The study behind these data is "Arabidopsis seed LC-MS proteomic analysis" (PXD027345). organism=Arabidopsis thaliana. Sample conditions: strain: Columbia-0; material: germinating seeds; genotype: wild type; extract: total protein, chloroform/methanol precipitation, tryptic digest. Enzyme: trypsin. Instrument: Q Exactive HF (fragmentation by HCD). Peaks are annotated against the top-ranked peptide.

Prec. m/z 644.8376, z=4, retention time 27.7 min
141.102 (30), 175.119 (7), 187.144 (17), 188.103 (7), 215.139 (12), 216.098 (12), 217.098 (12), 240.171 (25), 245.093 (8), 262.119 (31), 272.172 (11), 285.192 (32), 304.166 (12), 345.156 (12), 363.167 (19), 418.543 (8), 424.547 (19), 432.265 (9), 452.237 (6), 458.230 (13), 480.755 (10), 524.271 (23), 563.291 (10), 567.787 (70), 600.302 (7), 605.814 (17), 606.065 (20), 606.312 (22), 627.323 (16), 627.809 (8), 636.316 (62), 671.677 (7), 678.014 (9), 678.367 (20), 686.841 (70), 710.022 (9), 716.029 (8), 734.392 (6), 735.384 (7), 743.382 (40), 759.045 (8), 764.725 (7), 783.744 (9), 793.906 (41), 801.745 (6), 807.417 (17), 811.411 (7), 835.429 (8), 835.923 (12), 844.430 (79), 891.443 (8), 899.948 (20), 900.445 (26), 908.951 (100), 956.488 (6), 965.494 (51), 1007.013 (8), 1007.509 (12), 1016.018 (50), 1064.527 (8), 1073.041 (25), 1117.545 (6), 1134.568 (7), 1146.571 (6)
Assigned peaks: y1 = 175.119, int TL-CO = 187.144, int NT-CO = 188.103, int TL = 215.139, int NT = 216.098, int FN = 262.119, y2 = 272.172, b2 = 285.192, int FNT-H2O = 345.156, int FNT = 363.167, y12+++ = 424.547, b3 = 432.265, y13+++ = 458.230, y9++ = 480.755, y10++ = 524.271, y16+++ = 563.291, y11++ = 567.787, y12-NH3++ = 627.809, y12++ = 636.316, y13++ = 686.841, y6 = 735.384, y14++ = 743.382, y21+++ = 764.725, y15++ = 793.906, y16-H2O++ = 835.429, y16-NH3++ = 835.923, y16++ = 844.430, y17-H2O++ = 899.948, y17-NH3++ = 900.445, y17++ = 908.951, y18++ = 965.494, y19-H2O++ = 1007.013, y19-NH3++ = 1007.509, y19++ = 1016.018, y20-NH3++ = 1064.527, y20++ = 1073.041, y11-NH3 = 1117.545, y11 = 1134.568, y21++ = 1146.571
Candidates, best first: {"VK[Carbamidomethyl]FNTLETTLTHSSGPASYGRPR": "fair", "[Carbamidomethyl]-VKFNTLETTLTHSSGPASYGRPR": "speculative"}